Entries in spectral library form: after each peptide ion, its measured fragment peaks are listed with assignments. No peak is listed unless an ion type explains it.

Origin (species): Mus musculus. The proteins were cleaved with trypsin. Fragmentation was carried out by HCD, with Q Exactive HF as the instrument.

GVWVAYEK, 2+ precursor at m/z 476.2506
101.11: 39 <K immonium>
102.06: 68 <E immonium>
129.10: 1000 <a2>
130.09: 231 <y1-NH3>
136.08: 299 <Y immonium>
147.11: 470 <y1>
157.10: 115 <b2>
159.09: 547 <W immonium>
207.11: 42 <int. AY-CO>
235.11: 76 <int. AY>
258.14: 83 <y2-H2O>
276.16: 76 <y2>
343.17: 53 <b3>
357.19: 51 <int. WVA>
439.22: 57 <y3>
510.25: 222 <y4>
609.32: 200 <y5>
795.40: 140 <y6>
Assignment confidence: very high, 99%

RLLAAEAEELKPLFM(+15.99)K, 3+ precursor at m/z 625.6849
102.05: 167 <E immonium>
120.08: 650 <F immonium>
127.09: 58 <b2-NH3^2>
129.10: 1000 <y1-H2O>
130.09: 132 <y1-NH3>
147.11: 195 <y1>
294.15: 40 <y2>
441.21: 47 <y3>
525.35: 54 <b5>
587.35: 92 <y5-CH4SO>
651.35: 125 <y5>
654.39: 117 <b6>
725.43: 80 <b7>
854.47: 62 <b8>
955.52: 42 <a9>
983.51: 146 <b9>
1096.60: 73 <b10>
Assignment confidence: very high, 99%

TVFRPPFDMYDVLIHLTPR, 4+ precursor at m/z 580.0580
104.05: 94 <M immonium>
110.07: 202 <H immonium>
120.08: 118 <F immonium>
136.08: 189 <Y immonium>
173.13: 1000 <a2>
175.12: 36 <y1>
201.12: 179 <b2>
251.15: 55 <int. IH>
272.17: 61 <y2>
279.10: 40 <int. YD>
304.18: 76 <int. FR>
352.20: 33 <int. HLT>
373.22: 146 <y3>
486.30: 196 <y4>
623.36: 454 <y5>
736.45: 258 <y6>
849.53: 133 <y7>
948.59: 46 <y8>
960.50: 38 <b8>
1063.61: 40 <y9>
Assignment confidence: very high, 99%

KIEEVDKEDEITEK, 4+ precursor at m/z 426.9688
101.11: 55 <a1>
102.06: 299 <E immonium>
129.10: 1000 <y1-H2O>
130.09: 323 <y1-NH3>
147.11: 502 <y1>
242.19: 36 <b2>
258.14: 154 <y2-H2O>
276.15: 73 <y2>
355.16: 48 <int. DKE-H2O>
359.19: 43 <y3-H2O>
371.23: 68 <b3>
373.17: 63 <int. DKE>
377.20: 472 <y3>
472.28: 33 <y4-H2O>
490.29: 72 <y4>
500.27: 134 <b4>
601.32: 62 <y5-H2O>
714.36: 50 <b6>
Assignment confidence: very high, 99%